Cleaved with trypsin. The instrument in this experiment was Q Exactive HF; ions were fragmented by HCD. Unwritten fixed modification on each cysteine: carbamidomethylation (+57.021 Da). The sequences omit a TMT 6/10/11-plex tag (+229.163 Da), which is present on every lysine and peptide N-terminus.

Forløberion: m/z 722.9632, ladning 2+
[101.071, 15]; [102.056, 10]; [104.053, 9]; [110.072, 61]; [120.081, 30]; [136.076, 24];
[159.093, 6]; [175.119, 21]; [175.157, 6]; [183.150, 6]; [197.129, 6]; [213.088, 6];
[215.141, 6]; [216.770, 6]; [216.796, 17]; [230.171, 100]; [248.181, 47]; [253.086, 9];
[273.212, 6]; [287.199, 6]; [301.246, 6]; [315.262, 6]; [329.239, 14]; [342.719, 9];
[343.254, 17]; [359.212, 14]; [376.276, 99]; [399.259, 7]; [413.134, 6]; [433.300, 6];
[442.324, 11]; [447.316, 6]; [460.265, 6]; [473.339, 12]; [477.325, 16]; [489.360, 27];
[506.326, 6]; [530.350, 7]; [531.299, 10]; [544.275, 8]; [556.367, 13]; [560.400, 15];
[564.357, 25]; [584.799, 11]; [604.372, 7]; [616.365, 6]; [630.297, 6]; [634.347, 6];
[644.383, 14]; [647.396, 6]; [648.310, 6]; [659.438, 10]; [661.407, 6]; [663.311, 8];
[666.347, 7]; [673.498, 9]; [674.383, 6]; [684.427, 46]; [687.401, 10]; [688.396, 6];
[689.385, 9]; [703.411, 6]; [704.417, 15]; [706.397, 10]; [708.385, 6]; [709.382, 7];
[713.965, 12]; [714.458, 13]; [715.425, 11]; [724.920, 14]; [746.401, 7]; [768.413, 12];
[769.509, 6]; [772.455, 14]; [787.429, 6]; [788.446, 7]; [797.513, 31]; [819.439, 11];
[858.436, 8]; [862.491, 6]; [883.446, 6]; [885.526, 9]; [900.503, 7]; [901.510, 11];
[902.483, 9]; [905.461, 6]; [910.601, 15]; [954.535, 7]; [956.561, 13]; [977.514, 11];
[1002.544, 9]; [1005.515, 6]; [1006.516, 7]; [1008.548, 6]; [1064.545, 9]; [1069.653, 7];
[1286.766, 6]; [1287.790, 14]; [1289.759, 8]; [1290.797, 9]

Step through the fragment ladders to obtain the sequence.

A neutral mass of 1443.912 Da follows from the precursor at m/z 722.9632 with charge 2+.

y-ion ladder, read starting at the C-terminus, from H2O plus a proton (19.018):
y1 376.276: +357.258 = K(+229.16)
y2 489.360: +113.084 = L/I
y3 560.400: +71.040 = A
Taking the last y ion from MH+ leaves 884.52 = a gap, not read here

The b ions, taken from the N-terminus, build up from a proton (1.007):
b1 359.212: +358.205 = E with the terminal +229.16
b2 460.265: +101.053 = T
b3 531.299: +71.034 = A
b4 644.383: +113.084 = L/I
b5 772.455: +128.072 = Q
b6 885.526: +113.071 = L/I
b7 956.561: +71.035 = A
b8 1069.653: +113.092 = L/I
Going from the last b ion to the whole peptide (MH+ minus water): 357.26 = K(+229.16)

The match is ETALQLAIK (calculated mass 1443.907 Da). The ladders do not distinguish L from I.

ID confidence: confident
Fragment matches: {"101.071": "imm. Q", "102.056": "imm. E", "230.171": "tag ion", "359.212": "b1", "376.276": "y1", "460.265": "b2", "489.360": "y2", "531.299": "b3", "560.400": "y3", "644.383": "b4", "713.965": "parent-H2O 2+", "714.458": "parent-NH3 2+", "772.455": "b5", "885.526": "b6", "956.561": "b7", "1069.653": "b8"}